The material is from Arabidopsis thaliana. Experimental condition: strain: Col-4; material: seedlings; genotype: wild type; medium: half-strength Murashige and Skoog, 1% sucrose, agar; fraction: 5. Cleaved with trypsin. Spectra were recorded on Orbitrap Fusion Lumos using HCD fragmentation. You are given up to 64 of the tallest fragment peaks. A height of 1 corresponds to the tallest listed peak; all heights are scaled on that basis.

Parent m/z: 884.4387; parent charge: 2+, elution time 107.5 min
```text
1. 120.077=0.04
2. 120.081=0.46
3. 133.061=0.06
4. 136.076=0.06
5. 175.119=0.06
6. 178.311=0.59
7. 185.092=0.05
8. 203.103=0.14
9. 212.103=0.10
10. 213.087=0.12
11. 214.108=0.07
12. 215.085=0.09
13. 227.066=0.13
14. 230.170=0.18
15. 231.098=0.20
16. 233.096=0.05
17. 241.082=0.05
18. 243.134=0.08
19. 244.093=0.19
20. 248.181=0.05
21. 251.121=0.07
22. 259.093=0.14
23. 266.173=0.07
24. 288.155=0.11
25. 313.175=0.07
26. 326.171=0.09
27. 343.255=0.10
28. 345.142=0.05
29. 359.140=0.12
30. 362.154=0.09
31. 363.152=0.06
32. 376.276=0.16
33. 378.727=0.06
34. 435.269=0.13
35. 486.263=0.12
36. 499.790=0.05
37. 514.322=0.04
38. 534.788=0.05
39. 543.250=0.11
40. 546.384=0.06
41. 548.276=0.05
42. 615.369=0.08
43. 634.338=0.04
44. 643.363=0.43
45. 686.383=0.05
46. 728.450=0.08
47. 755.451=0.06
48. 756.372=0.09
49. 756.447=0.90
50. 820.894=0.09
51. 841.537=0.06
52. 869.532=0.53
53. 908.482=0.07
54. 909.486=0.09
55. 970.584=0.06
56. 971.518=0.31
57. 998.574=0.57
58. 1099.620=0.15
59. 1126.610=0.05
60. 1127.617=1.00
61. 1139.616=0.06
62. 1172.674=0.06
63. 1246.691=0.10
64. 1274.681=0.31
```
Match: (+229.16)-LNGELLEEFMTEN, probability 99%
Molecular formula: C74[13C]4H123N16[15N]O27S
Explained intensity: 64%
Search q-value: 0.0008
Precursor neutral mass: 1766.863 Da
Stretches of unproven order: N2-G3, T11-E12
Assignments:
120.08	immonium F
133.06	y1
203.10	internal TE-CO
213.09	internal TE-H2O
215.09	internal MT-H2O
230.17	tag ion
231.10	internal TE
233.10	internal MT
241.08	internal EE-H2O
243.13	internal EL
244.09	y2-H2O
259.09	internal EE
343.26	b1
345.14	y3-H2O
363.15	y3
514.32	b3
615.37	a4
643.36	b4
728.45	a5
756.45	b5
841.54	a6
869.53	b6
970.58	a7
998.57	b7
1099.62	a8
1127.62	b8
1246.69	a9
1274.68	b9